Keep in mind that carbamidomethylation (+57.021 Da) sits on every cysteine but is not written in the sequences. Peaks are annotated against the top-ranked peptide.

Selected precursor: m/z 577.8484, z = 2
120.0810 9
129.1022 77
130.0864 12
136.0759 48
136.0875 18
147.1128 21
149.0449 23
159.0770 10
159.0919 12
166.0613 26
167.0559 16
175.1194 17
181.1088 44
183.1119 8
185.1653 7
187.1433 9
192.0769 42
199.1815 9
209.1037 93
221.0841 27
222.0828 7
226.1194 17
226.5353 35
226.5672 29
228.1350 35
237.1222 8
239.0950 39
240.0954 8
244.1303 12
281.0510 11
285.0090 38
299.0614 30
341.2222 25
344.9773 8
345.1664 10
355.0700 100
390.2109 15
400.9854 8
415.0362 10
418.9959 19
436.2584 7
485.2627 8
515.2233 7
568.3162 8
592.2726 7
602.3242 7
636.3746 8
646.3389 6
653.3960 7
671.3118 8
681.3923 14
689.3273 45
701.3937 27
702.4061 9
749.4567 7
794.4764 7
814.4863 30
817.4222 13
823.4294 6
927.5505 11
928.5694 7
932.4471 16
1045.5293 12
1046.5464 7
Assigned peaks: 175.12 -> y1+ +R; 602.32 -> y5+; 701.39 -> y6+ +V; 814.49 -> y7+ +I; 927.55 -> y8+ +I; 228.14 -> b3+ +GAV; 341.22 -> b4+ +I
Best hit: GAVIIVDNVVR (probable, 90%)
PTMs: none | Theoretical neutral mass: 1153.6819 Da | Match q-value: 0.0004 | Source protein: O-methyltransferase family 3 protein (FOMPIDRAFT_1110334, S8ELL7) | Position in protein: 161-171

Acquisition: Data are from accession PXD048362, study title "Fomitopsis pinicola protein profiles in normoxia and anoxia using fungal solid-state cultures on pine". In terms of species, the sample is from Fomitopsis pinicola. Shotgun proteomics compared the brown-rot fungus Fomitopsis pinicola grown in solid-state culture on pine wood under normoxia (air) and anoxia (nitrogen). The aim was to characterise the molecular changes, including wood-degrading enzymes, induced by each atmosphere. For digestion, trypsin was used. For these measurements the instrument was Orbitrap Exploris 480.